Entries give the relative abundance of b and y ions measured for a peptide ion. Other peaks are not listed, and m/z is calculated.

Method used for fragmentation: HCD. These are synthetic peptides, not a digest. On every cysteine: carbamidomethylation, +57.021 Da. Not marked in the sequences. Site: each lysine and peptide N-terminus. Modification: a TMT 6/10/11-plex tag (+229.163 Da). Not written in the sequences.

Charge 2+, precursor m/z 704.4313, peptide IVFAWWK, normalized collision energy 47
BEGIN PEAKS
(343.25 100) <b1>
(376.28 45) <y1>
(442.32 65) <b2>
(562.36 31) <y2>
(589.39 46) <b3>
(660.43 27) <b4>
(748.43 10) <y3>
(819.47 6) <y4>
(846.51 2) <b5>
(966.54 3) <y5>
END PEAKS

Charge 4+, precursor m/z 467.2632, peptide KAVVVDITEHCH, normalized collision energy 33
BEGIN PEAKS
(156.08 15) <y1>
(227.09 3) <y3(2+)>
(294.22 1) <b1(2+)>
(316.11 11) <y2>
(329.74 5) <b2(2+)>
(342.13 4) <y5(2+)>
(379.27 26) <b3(2+)>
(398.67 2) <y6(2+)>
(428.80 38) <b4(2+)>
(453.17 9) <y3>
(478.34 13) <b5(2+)>
(535.85 100) <b6(2+)>
(582.21 5) <y4>
(592.39 5) <b7(2+)>
(683.26 9) <y5>
(707.44 2) <b9(2+)>
(911.37 1) <y7>
(1070.70 1) <b6>
END PEAKS

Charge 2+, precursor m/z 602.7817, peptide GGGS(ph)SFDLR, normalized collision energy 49
BEGIN PEAKS
(175.12 68) <y1>
(287.19 8) <b1>
(288.20 100) <y2>
(344.21 8) <b2>
(401.23 8) <b3>
(403.23 2) <y3>
END PEAKS

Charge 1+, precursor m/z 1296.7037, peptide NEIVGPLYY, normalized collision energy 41
BEGIN PEAKS
(344.21 28) <b1>
(345.14 1) <y2>
(473.26 100) <b2>
(586.34 24) <b3>
(685.41 5) <b4>
(742.43 4) <b5>
END PEAKS

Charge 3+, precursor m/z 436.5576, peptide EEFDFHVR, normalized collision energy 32
BEGIN PEAKS
(175.12 24) <y1>
(206.13 48) <y3(2+)>
(274.19 43) <y2>
(279.66 30) <y4(2+)>
(337.17 4) <y5(2+)>
(359.21 23) <b1>
(410.71 5) <y6(2+)>
(411.25 52) <y3>
(488.26 62) <b2>
(558.31 29) <y4>
(635.32 19) <b3>
(673.34 18) <y5>
(750.35 100) <b4>
(820.41 5) <y6>
(897.42 13) <b5>
END PEAKS

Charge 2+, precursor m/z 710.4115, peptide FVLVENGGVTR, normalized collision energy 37
BEGIN PEAKS
(175.12 79) <y1>
(276.17 11) <y2>
(377.24 100) <b1>
(432.26 7) <y4>
(476.31 68) <b2>
(489.28 11) <y5>
(589.39 72) <b3>
(603.32 46) <y6>
(688.46 42) <b4>
(732.36 23) <y7>
(817.50 36) <b5>
(831.43 47) <y8>
(944.52 81) <y9>
(988.57 9) <b7>
(1043.58 82) <y10>
(1045.59 44) <b8>
(1144.66 14) <b9>
END PEAKS

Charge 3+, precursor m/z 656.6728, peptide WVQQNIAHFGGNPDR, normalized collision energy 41
BEGIN PEAKS
(175.12 73) <y1>
(290.15 1) <y2>
(387.20 16) <y3>
(416.25 62) <b1>
(450.21 9) <y8(2+)>
(501.24 3) <y4>
(515.32 100) <b2>
(558.26 8) <y5>
(603.83 2) <b8(2+)>
(615.28 65) <y6>
(643.38 89) <b3>
(762.35 85) <y7>
(771.44 49) <b4>
(885.48 80) <b5>
(899.41 38) <y8>
(998.56 18) <b6>
(1069.60 16) <b7>
(1083.53 5) <y10>
(1197.58 4) <y11>
(1325.63 2) <y12>
END PEAKS

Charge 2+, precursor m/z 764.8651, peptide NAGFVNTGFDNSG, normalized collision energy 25
BEGIN PEAKS
(163.07 7) <y2>
(277.11 12) <y3>
(344.21 9) <b1>
(392.14 11) <y4>
(415.25 5) <b2>
(472.27 9) <b3>
(539.21 5) <y5>
(619.34 49) <b4>
(697.28 13) <y7>
(718.41 100) <b5>
(811.32 9) <y8>
(832.45 70) <b6>
(933.50 45) <b7>
(990.52 41) <b8>
(1137.59 52) <b9>
(1252.62 30) <b10>
END PEAKS

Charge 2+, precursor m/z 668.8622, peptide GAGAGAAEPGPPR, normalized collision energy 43
BEGIN PEAKS
(175.12 9) <y1>
(272.17 3) <y2>
(287.19 15) <b1>
(358.23 12) <b2>
(369.22 11) <y3>
(415.25 11) <b3>
(426.25 3) <y4>
(486.29 11) <b4>
(523.30 100) <y5>
(543.31 17) <b5>
(614.35 34) <b6>
(652.34 1) <y6>
(685.38 31) <b7>
(723.38 2) <y7>
(794.42 2) <y8>
(814.43 32) <b8>
(851.44 4) <y9>
(911.48 3) <b9>
(922.47 3) <y10>
(968.50 8) <b10>
(979.50 5) <y11>
(1050.53 3) <y12>
END PEAKS

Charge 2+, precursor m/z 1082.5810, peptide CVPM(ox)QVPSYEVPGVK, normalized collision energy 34
BEGIN PEAKS
(376.28 22) <y1>
(390.20 44) <b1>
(475.34 3) <y2>
(489.27 55) <b2>
(532.37 2) <y3>
(586.32 1) <b3>
(629.42 100) <y4>
(728.49 12) <y5>
(733.36 2) <b4>
(838.45 2) <y13(2+)>
(857.53 4) <y6>
(861.42 10) <b5>
(960.48 15) <b6>
(1020.59 2) <y7>
(1107.62 1) <y8>
(1204.68 28) <y9>
(1303.75 2) <y10>
(1436.68 2) <b10>
(1535.74 2) <b11>
(1675.89 1) <y13>
END PEAKS

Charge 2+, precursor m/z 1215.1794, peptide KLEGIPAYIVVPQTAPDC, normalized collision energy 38
BEGIN PEAKS
(179.05 18) <y1>
(294.08 25) <y2>
(391.13 100) <y3>
(462.17 18) <y4>
(587.43 29) <b1>
(700.51 11) <b2>
(722.45 73) <b9(2+)>
(771.99 19) <b10(2+)>
(788.32 19) <y7>
(829.55 23) <b3>
(886.58 52) <b4>
(999.66 96) <b5>
(1096.71 4) <b6>
(1167.75 18) <b7>
(1330.81 29) <b8>
(1443.90 21) <b9>
(1542.97 21) <b10>
(1642.03 5) <b11>
END PEAKS

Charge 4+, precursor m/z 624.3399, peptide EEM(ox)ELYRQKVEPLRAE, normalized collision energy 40
BEGIN PEAKS
(148.06 36) <y1>
(219.10 27) <y2>
(293.17 7) <y5(2+)>
(359.21 45) <b1>
(375.20 9) <y3>
(485.63 6) <y10(3+)>
(488.26 49) <b2>
(539.98 14) <y11(3+)>
(577.68 52) <y12(3+)>
(585.34 99) <y5>
(585.86 25) <y8(2+)>
(594.33 10) <b10(3+)>
(620.69 14) <y13(3+)>
(635.29 9) <b3>
(637.34 10) <b11(3+)>
(649.89 31) <y9(2+)>
(669.69 2) <b12(3+)>
(707.39 2) <b13(3+)>
(712.72 2) <y15(3+)>
(714.38 15) <y6>
(727.94 2) <y10(2+)>
(759.42 100) <b14(3+)>
(764.33 11) <b4>
(809.47 2) <y11(2+)>
(813.45 28) <y7>
(866.01 2) <y12(2+)>
(877.42 3) <b5>
(930.53 2) <y13(2+)>
(1060.58 8) <b13(2+)>
END PEAKS

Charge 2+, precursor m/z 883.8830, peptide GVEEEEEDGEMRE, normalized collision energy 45
BEGIN PEAKS
(148.06 9) <y1>
(287.19 100) <b1>
(304.16 16) <y2>
(386.26 61) <b2>
(435.20 70) <y3>
(515.30 66) <b3>
(621.27 88) <y5>
(644.35 63) <b4>
(736.29 22) <y6>
(773.39 43) <b5>
(865.34 13) <y7>
(902.43 30) <b6>
(994.38 8) <y8>
(1031.47 6) <b7>
(1123.42 9) <y9>
(1146.50 16) <b8>
END PEAKS